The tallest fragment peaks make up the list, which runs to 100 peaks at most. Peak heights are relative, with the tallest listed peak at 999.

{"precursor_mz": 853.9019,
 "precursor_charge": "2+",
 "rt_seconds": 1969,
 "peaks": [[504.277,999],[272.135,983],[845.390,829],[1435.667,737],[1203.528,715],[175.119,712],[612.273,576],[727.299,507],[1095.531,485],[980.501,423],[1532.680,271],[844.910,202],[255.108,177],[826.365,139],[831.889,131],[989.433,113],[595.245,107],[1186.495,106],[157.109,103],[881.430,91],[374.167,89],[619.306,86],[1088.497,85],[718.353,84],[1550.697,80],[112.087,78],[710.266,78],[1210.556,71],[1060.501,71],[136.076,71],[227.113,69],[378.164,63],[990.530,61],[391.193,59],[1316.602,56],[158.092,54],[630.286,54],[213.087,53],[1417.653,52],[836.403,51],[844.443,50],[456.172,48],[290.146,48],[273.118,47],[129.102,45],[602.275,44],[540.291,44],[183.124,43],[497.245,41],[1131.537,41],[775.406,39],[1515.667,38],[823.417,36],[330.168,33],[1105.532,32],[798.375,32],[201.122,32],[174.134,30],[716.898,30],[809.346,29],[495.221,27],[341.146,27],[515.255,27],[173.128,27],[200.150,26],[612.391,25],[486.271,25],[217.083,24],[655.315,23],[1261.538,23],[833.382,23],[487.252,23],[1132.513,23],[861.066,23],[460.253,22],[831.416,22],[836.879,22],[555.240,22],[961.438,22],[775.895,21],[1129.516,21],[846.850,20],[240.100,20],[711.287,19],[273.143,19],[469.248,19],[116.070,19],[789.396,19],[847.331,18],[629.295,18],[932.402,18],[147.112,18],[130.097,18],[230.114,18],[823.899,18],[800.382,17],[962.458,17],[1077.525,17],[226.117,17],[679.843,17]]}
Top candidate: RDPQDDVYVDITDR
Reliability: 99%
Molecular formula: C71H111N21O28; Precursor error: -0.9 ppm; Share of listed intensity explained: 85%; Measured neutral mass: 1705.789 Da
Fragment matches: 175.119 (y1 +R); 290.146 (y2 +D); 391.193 (y3 +T); 504.277 (y4 +I); 619.306 (y5 +D); 881.430 (y7 +YV); 980.501 (y8 +V); 1095.531 (y9 +D); 1210.556 (y10 +D); 1435.667 (y12 +PQ); 1550.697 (y13 +D); 272.135 (b2 +RD); 497.245 (b4 +PQ); 612.273 (b5 +D); 727.299 (b6 +D); 826.365 (b7 +V); 989.433 (b8 +Y); 495.221 (b8²⁺); 1088.497 (b9 +V); 1203.528 (b10 +D); 602.275 (b10²⁺); 1316.602 (b11 +I); 1417.653 (b12 +T); 1532.680 (b13 +D); 157.109 (y1-H2O); 158.092 (y1-NH3); 273.118 (y2-NH3); 374.167 (y3-NH3); 486.271 (y4-H2O); 487.252 (y4-NH3); 1077.525 (y9-H2O); 255.108 (b2-NH3); 595.245 (b5-NH3); 710.266 (b6-NH3); 809.346 (b7-NH3); 1186.495 (b10-NH3); 1515.667 (b13-NH3); 469.248 (a4); 798.375 (a7); 961.438 (a8); 1060.501 (a9); 845.390 (p-NH3²⁺); 213.087 (DP internal); 217.083 (TD internal); 226.117 (PQ internal); 330.168 (DIT internal); 341.146 (DPQ internal); 378.164 (DVY internal); 456.172 (DPQD internal); 555.240 (PQDDV internal); 112.087 (imm(R-NH3)); 136.076 (imm(Y))

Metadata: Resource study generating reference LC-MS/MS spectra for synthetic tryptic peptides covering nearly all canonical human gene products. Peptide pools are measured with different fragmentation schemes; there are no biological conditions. Sample conditions: run type: standard. Fragment ions were generated by HCD. The peptides are synthetic standards.